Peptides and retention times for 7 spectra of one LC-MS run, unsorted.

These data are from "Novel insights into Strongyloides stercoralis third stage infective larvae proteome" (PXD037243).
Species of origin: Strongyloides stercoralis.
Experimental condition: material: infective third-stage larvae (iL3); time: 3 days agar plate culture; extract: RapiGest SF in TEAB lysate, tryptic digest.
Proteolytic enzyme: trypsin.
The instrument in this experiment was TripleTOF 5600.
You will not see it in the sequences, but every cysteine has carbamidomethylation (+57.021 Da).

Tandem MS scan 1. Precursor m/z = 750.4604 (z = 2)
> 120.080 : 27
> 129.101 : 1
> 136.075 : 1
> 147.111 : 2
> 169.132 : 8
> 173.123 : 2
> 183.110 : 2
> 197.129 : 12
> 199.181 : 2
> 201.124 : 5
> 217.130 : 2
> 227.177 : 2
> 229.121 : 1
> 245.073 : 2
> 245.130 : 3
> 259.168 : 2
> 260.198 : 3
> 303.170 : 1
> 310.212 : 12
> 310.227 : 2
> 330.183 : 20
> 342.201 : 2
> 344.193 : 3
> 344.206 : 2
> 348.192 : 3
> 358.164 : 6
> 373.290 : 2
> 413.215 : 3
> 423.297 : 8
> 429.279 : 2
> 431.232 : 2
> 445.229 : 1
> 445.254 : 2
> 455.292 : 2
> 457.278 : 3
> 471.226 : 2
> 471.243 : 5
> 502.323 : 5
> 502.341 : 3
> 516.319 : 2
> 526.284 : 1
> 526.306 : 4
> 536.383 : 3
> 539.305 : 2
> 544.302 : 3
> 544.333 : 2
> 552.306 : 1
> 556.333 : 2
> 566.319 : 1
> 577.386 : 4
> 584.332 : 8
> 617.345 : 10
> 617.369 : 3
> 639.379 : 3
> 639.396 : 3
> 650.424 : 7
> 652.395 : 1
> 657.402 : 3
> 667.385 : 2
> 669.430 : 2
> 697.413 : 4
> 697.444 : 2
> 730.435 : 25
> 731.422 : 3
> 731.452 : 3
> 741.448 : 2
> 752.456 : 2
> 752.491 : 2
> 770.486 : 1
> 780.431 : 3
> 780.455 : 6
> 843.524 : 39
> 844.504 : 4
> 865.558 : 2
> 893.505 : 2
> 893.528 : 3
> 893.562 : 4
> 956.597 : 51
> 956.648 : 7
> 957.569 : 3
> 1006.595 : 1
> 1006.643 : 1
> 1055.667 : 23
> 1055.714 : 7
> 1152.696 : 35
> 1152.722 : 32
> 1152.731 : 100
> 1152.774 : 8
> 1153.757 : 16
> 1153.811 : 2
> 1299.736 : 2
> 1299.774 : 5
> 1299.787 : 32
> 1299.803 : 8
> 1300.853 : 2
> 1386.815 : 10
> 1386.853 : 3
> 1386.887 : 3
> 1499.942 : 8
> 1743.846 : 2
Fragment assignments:
y1+ +K	147.111
y2+ +L	260.198
y4+ +EL	502.323
y5+ +D	617.345
y6+ +L	730.435
y7+ +L	843.524
y8+ +I	956.597
y9+ +V	1055.667
y10+ +P	1152.722
y11+ +F	1299.787
y12+ +S	1386.815
b2+ +IS	201.124
b3+ +F	348.192
b6+ +PVI	657.402
b7+ +L	770.486
y1-H2O+	129.101
b2-H2O+	183.110
b3-H2O+	330.183
b5-H2O+	526.306
b6-H2O+	639.379
b7-H2O+	752.456
b8-H2O+	865.558
precursor-H2O++	741.448
internal PV-CO	169.132
internal PV	197.129
internal IL-CO	199.181
internal IL	227.177
internal FP	245.130
internal PVI	310.212
internal LLD	342.201
internal PVIL	423.297
internal FPVI	457.278
internal LLDE	471.243
internal PVILL	536.383
imm(F)	120.080
First choice: ISFPVILLDELLK
Assignment confidence: secure, 99%
Retention time: 25.7 min

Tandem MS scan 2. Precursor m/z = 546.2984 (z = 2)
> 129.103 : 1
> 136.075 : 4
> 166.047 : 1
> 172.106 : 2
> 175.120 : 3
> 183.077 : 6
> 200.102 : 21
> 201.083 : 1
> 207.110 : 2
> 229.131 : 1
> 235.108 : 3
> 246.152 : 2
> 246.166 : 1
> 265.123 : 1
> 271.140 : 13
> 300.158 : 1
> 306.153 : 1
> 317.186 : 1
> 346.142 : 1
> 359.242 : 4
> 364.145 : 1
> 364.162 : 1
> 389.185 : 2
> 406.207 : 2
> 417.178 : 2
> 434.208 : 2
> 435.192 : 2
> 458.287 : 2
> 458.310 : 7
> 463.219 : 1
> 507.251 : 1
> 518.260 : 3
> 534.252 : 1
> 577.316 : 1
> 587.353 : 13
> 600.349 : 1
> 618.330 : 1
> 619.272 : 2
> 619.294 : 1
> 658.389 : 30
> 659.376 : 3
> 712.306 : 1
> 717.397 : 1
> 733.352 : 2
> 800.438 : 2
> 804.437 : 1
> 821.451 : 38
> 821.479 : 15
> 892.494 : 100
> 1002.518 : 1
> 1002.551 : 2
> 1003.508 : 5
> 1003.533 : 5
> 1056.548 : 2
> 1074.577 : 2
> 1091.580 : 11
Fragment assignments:
y1+ +R	175.120
y2+ +A	246.152
y3+ +I	359.242
y4+ +V	458.310
y5+ +E	587.353
y6+ +A	658.389
y7+ +Y	821.451
y8+ +A	892.494
b2+ +AQ	200.102
b3+ +A	271.140
b4+ +Y	434.208
b7+ +AEV	733.352
y2-NH3+	229.131
y7-NH3+	804.437
y9-H2O+	1002.551
y9-NH3+	1003.533
b2-NH3+	183.077
b4-NH3+	417.178
a2+	172.106
a4+	406.207
precursor+	1091.580
internal AY	235.108
internal AEV	300.158
internal AYAE	435.192
internal YAEV	463.219
imm(Y)	136.075
First choice: AQAYAEVIAR
Assignment confidence: secure, 99%
Retention time: 9.3 min

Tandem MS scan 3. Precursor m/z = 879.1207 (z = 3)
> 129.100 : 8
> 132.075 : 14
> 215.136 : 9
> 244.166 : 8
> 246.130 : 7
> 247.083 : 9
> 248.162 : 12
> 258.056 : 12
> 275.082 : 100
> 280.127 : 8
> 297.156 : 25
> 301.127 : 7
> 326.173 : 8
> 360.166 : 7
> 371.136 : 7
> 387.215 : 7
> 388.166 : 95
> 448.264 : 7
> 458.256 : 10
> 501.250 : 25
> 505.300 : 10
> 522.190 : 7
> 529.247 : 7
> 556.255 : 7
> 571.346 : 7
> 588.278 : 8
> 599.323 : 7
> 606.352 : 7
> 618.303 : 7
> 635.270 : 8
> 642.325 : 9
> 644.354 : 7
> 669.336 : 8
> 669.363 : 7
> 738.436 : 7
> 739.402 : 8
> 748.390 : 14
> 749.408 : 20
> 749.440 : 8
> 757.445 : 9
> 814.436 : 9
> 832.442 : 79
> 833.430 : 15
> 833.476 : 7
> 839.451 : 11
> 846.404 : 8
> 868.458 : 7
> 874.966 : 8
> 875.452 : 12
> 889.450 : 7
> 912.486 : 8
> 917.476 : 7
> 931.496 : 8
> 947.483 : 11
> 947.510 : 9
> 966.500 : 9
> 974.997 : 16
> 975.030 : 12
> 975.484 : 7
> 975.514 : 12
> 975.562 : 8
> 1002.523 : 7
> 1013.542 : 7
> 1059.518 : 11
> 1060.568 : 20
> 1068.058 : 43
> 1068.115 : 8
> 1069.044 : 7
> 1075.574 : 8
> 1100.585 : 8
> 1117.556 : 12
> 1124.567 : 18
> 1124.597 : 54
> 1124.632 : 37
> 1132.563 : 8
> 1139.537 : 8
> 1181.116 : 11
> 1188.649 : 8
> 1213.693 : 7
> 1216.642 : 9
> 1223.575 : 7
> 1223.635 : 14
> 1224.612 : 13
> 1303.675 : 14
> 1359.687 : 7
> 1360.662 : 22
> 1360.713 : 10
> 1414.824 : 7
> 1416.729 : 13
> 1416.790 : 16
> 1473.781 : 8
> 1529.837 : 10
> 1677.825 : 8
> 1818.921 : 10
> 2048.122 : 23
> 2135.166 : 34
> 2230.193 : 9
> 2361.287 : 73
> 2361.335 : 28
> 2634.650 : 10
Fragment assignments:
y2+ +TK	248.162
y5+ +GSI	505.300
y6+ +T	606.352
y8+ +PE	832.442
y9+ +D	947.483
y10+ +I	1060.568
y11+ +Y	1223.635
y12+ +H	1360.662
y13+ +L	1473.781
y15+ +GF	1677.825
y17++ +LA	931.496
y18++ +S	974.997
y20++ +SV	1068.058
y21++ +I	1124.597
y22+ +I	2361.287
y22++	1181.116
b2+ +NC	275.082
b3+ +I	388.166
b4+ +I	501.250
b5+ +S	588.278
y8-H2O+	814.436
y18-NH3++	966.500
y21-H2O+	2230.193
b2-NH3+	258.056
b3-NH3+	371.136
b6-H2O+	669.336
a2+	247.083
a3+	360.166
internal IDP	326.173
First choice: NCIISVSLAGFLHYIDPETGSITK
Assignment confidence: secure, 99%
Retention time: 22.9 min

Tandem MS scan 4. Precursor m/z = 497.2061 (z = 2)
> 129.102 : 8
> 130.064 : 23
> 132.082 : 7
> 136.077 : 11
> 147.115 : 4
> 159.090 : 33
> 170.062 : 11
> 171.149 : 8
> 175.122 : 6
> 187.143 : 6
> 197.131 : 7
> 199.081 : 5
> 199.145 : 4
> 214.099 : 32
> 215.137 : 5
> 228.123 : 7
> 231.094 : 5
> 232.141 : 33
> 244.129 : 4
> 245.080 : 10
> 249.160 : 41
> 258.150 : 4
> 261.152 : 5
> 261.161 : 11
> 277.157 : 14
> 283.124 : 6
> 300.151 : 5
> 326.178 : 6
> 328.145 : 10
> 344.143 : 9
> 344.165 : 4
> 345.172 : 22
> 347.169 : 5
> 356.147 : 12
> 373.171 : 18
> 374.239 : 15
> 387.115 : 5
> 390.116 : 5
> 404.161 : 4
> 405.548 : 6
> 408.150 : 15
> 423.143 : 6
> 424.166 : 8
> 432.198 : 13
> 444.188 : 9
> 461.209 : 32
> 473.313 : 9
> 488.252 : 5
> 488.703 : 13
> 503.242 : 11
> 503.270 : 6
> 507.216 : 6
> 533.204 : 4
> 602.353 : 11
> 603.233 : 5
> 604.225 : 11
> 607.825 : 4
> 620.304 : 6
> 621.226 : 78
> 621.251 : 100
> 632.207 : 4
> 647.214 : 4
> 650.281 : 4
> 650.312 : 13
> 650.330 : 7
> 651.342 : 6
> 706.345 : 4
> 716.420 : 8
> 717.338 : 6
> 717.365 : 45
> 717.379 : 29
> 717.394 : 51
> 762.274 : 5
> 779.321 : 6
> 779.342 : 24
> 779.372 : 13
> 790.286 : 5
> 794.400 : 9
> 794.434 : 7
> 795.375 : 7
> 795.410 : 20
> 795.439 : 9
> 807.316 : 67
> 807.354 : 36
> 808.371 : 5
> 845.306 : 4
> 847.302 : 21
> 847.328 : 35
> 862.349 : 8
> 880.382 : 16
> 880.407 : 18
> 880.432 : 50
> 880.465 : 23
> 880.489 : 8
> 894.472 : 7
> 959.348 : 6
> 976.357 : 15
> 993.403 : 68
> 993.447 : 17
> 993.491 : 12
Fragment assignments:
y1+ +R	175.122
y2+ +G	232.141
y3+ +D	347.169
y4+ +N	461.209
y5+ +C	621.251
y6+ +W	807.316
y6++	404.161
b2+ +WW	373.171
b3+ +C	533.204
b5+ +ND	762.274
y4-NH3+	444.188
y5-H2O+	603.233
y5-NH3+	604.225
y6-NH3+	790.286
a2+	345.172
precursor-NH3++	488.703
precursor+	993.403
imm(W)	159.090
First choice: WWCNDGR
Assignment confidence: secure, 99%
Retention time: 8.3 min

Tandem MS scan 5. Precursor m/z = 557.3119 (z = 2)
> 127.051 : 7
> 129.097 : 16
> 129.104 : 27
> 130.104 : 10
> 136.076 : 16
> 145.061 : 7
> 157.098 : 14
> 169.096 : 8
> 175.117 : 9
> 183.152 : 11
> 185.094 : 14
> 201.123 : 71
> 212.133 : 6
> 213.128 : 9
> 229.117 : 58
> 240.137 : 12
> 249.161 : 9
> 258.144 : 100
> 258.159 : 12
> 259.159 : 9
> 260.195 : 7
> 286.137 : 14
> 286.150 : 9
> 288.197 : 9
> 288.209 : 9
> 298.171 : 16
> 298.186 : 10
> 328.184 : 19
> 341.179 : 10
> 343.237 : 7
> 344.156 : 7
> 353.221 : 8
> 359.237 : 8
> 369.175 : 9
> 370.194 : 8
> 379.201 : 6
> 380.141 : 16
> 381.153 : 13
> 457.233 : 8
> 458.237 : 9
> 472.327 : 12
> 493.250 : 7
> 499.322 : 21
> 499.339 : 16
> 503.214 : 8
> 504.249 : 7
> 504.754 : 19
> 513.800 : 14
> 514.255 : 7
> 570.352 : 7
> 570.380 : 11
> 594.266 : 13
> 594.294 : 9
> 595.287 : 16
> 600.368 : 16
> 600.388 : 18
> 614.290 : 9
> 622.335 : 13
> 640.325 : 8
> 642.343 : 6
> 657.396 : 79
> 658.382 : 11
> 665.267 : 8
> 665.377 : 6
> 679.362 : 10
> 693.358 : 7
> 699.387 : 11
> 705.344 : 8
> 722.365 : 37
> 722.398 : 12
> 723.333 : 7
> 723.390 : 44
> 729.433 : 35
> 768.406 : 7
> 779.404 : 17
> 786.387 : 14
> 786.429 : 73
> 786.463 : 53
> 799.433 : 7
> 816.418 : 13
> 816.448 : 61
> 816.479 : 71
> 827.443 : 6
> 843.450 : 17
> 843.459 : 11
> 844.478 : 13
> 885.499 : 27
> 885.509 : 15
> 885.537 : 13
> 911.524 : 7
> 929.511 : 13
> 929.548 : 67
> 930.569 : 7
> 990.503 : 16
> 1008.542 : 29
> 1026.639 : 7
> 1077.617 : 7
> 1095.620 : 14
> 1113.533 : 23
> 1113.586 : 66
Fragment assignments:
y1+ +R	175.117
y2+ +I	288.209
y3+ +A	359.237
y4+ +I	472.327
y5+ +Q	600.388
y6+ +E	729.433
y7+ +S	816.448
y8+ +L	929.548
y9++ +P	513.800
b2+ +SP	185.094
b3+ +L	298.171
b5+ +SE	514.255
y7-NH3+	799.433
y8-H2O+	911.524
a2+	157.098
First choice: SPLSEQIAIR
Assignment confidence: probable, 90%
Retention time: 10.8 min

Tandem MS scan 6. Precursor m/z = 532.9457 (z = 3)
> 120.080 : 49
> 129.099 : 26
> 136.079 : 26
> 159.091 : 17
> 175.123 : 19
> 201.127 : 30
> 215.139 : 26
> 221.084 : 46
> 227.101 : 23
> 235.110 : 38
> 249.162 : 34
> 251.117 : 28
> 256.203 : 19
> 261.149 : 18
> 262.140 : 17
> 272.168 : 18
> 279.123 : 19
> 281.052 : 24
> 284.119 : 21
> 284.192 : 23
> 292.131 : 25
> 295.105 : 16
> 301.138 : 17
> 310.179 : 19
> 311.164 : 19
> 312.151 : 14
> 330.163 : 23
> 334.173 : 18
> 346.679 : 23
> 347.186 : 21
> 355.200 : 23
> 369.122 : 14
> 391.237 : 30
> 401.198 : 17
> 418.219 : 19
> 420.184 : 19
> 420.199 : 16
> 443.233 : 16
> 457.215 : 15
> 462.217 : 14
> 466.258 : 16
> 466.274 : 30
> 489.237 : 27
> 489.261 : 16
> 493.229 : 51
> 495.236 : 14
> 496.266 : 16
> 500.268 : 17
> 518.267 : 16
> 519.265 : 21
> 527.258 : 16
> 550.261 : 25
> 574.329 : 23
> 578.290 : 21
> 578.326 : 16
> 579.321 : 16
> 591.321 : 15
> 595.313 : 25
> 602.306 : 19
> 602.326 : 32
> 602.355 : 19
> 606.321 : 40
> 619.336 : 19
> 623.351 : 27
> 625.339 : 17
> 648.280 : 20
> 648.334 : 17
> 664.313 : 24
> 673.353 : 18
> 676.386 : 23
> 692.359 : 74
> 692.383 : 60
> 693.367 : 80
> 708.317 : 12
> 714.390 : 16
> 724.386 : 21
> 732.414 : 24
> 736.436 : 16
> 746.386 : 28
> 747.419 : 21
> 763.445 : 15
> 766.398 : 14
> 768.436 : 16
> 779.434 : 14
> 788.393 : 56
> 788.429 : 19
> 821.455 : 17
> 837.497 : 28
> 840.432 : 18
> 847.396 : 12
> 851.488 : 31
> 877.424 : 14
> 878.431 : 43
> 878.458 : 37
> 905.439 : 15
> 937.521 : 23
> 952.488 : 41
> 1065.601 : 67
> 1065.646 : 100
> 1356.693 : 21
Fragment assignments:
y2+ +YK	310.179
y4+ +GV	466.274
y5+ +E	595.313
y6+ +P	692.359
y6++	346.679
y8+ +GE	878.431
y9++ +L	496.266
b4+	493.229
b5+ +I	606.321
y3-H2O+	391.237
y5-NH3+	578.290
a2+	249.162
a5+	578.326
precursor-NH3+++	527.258
imm(Y)	136.079
First choice: YISEILGEPEGVYK
Assignment confidence: secure, 99%
Retention time: 13.8 min

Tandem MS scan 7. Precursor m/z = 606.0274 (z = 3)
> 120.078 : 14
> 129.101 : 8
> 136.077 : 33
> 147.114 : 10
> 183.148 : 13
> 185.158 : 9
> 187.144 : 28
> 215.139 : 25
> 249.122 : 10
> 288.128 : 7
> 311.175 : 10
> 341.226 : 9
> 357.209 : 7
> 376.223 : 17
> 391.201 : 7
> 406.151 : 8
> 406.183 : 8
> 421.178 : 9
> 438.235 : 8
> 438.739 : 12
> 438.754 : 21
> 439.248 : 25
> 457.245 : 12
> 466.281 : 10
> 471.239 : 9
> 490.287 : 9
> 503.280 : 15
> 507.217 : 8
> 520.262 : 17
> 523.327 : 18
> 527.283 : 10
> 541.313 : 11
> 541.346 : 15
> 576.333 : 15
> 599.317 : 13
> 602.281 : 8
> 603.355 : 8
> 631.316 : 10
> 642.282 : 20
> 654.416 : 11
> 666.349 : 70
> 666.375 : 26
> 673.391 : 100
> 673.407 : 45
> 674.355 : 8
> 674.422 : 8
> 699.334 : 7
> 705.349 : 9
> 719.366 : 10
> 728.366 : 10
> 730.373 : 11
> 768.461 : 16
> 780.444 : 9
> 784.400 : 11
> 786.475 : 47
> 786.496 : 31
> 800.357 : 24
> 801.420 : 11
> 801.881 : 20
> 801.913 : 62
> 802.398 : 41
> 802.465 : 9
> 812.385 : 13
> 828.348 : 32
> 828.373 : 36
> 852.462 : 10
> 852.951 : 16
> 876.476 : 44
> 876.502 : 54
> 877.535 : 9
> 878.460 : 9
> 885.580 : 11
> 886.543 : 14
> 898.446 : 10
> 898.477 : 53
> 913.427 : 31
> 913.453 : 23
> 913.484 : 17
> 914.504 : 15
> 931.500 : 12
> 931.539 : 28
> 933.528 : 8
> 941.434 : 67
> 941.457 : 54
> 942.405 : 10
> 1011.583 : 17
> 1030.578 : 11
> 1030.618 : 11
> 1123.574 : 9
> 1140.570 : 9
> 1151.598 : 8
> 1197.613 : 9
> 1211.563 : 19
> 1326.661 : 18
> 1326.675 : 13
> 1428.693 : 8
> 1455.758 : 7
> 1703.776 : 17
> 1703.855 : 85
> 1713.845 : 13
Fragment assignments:
y1+ +K	147.114
y4+ +SAA	376.223
y6+ +SI	576.333
y7+ +P	673.391
y8+ +L	786.475
y15++	802.465
b6+	654.416
b7+ +N	768.461
b8+ +Y	931.539
b9+ +V	1030.578
y1-H2O+	129.101
b5-H2O+	523.327
b8-NH3+	914.504
imm(Y)	136.077
First choice: LVQTVLNYVLPSISAAK
Assignment confidence: secure, 99%
Retention time: 19.7 min